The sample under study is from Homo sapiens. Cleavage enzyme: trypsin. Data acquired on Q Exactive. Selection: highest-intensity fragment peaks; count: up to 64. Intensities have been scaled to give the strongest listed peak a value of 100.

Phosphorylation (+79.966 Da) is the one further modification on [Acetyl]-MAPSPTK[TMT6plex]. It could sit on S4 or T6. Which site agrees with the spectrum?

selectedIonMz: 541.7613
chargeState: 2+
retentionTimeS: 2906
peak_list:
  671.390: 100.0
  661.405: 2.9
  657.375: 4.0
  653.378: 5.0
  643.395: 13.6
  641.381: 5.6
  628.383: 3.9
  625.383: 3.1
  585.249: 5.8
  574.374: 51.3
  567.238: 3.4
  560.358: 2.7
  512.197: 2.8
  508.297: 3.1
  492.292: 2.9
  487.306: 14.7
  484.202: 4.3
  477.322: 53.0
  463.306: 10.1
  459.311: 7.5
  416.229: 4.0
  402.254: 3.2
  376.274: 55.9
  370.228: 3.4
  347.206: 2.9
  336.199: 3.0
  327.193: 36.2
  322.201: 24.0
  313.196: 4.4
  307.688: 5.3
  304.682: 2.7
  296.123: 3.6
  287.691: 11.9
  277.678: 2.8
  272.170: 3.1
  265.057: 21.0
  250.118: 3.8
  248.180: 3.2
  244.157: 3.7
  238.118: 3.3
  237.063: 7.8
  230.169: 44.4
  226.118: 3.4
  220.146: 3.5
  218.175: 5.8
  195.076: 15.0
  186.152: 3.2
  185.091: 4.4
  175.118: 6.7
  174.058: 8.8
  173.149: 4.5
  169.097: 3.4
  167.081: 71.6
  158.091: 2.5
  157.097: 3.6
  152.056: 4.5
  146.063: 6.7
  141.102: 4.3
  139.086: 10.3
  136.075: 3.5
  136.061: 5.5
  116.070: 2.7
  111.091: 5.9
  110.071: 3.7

A modification at S4 accounts for y2 at 477.322 and y3 at 574.374, whereas one at T6 does not. It sits on S4: [Acetyl]-MAPS[Phospho]PTK[TMT6plex].

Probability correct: 0.99
Fragment matches: a1 (146.063), b1 (174.058), whole tag (230.169), y4-H3PO4^2 (322.201), y1 (376.274), y2-H2O (459.311), y2 (477.322), y3 (574.374), y4-H3PO4 (643.395)